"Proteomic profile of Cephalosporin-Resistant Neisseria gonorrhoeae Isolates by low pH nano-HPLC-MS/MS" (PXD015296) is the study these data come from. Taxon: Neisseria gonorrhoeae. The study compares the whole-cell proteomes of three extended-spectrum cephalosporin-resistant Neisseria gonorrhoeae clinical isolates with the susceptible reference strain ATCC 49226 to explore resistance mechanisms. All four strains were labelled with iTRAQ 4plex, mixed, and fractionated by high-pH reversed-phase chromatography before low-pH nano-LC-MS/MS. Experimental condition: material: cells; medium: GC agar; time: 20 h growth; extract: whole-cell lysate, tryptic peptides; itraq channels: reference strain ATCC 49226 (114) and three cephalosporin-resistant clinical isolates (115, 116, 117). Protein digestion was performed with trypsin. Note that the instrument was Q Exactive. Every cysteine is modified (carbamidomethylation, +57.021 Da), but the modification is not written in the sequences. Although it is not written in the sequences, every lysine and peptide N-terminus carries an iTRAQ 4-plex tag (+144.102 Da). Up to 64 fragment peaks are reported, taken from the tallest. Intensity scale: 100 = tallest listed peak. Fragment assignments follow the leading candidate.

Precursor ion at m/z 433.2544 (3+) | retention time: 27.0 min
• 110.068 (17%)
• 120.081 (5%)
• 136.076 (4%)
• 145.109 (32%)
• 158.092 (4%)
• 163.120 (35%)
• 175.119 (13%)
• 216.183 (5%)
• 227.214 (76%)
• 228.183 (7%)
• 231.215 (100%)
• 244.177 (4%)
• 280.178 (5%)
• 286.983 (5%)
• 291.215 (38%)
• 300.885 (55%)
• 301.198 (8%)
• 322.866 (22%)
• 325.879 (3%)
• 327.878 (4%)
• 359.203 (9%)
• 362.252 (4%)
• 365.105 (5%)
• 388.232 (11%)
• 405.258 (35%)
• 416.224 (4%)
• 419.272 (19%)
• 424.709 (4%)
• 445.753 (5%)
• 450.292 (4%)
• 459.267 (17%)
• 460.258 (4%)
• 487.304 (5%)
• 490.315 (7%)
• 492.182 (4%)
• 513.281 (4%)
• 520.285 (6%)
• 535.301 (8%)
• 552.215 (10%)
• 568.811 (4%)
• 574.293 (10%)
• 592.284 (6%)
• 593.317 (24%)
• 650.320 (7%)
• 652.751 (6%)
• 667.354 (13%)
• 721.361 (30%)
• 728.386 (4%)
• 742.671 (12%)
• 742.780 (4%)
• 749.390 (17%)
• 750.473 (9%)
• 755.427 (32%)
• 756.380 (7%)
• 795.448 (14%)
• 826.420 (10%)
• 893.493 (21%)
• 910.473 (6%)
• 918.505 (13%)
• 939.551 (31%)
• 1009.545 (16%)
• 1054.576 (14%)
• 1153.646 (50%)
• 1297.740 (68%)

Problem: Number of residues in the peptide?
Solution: Number of residues: 7.

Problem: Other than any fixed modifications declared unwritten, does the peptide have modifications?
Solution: Yes. To report: deamidation on N5.

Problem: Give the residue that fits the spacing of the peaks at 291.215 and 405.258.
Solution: The peaks are 114.043 apart, matching asparagine (N) with residue mass 114.043.

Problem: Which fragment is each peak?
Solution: 291.215 (y1); 405.258 (y2); 520.285 (y3); 667.354 (y4); 939.551 (y5); 1054.576 (y6); 244.177 (b1); 359.203 (b2); 893.493 (b5); 388.232 (y2-NH3); 650.320 (y4-NH3); 216.183 (a1); 1297.740 (prec); 120.081 (imm. F); 145.109 (tag ion)

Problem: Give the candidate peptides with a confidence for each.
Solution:
1. VDKFN[+0.9840]NK [firm, 99%]

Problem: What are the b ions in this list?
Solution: b1, b2 and b5.